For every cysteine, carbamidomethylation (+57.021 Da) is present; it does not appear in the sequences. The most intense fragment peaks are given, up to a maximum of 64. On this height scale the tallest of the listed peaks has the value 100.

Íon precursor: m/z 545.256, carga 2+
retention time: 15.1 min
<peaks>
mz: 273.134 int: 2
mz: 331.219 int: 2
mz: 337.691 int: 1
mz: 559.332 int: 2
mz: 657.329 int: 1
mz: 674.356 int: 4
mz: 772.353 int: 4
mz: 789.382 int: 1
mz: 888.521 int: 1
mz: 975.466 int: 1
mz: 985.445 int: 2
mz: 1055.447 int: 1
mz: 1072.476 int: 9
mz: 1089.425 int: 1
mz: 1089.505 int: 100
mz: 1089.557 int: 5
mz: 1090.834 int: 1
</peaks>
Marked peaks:
mz,ion
273.134,a2
331.219,y2
559.332,y4
657.329,y5-NH3
674.356,y5
772.353,y6-NH3
789.382,y6
975.466,y7
1089.505,p
Suggested sequence: NWDDVERR, very likely
Calculated mass: 1088.4999 Da
Intensity explained: 84%
Cleavages seen: 5 of 7
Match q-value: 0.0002
Protein's organism: Akkermansia muciniphila
Cleavage: one end was not made by the enzyme
Order taken from the database: V5-E6

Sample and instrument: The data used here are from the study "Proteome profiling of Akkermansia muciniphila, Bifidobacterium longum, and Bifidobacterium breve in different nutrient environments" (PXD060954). The sample is from Akkermansia muciniphila ATCC BAA-835. Experimental condition: strain: ATCC BAA-835; treatment: monoculture; medium: BHI base medium; material: cell pellet; time: 24 h. The proteins underwent trypsin digestion. The peptides were measured on timsTOF Pro.